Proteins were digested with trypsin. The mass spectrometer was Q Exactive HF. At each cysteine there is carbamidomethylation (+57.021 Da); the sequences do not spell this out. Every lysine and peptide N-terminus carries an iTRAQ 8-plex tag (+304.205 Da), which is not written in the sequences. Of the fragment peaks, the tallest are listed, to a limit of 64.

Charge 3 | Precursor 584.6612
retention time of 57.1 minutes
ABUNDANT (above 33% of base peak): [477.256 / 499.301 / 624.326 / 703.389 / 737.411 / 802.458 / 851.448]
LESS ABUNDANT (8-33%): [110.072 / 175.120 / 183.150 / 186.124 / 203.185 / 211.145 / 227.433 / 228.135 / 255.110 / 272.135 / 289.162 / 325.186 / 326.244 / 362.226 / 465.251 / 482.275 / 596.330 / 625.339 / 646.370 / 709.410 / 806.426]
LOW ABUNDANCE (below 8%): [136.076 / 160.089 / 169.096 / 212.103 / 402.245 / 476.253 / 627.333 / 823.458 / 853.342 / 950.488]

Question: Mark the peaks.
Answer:
175.12: y1
183.15: int. PL-CO
211.15: int. PL
228.14: int. LN
272.14: y2-NH3
289.16: y2
325.19: int. PLN
402.25: y3
477.26: b2
482.28: y4-NH3
499.30: y4
596.33: a3
624.33: b3
646.37: y5
703.39: y6
737.41: b4
802.46: y7
823.46: a5
851.45: b5

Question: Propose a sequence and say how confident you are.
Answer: GDFLNVVGFPLNR (99%)

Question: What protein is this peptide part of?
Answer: Acetylserotonin O-methyltransferase like (ASMTL, A0A452DLD9), residues 191 to 203; it is shared, with other genes numbering 1.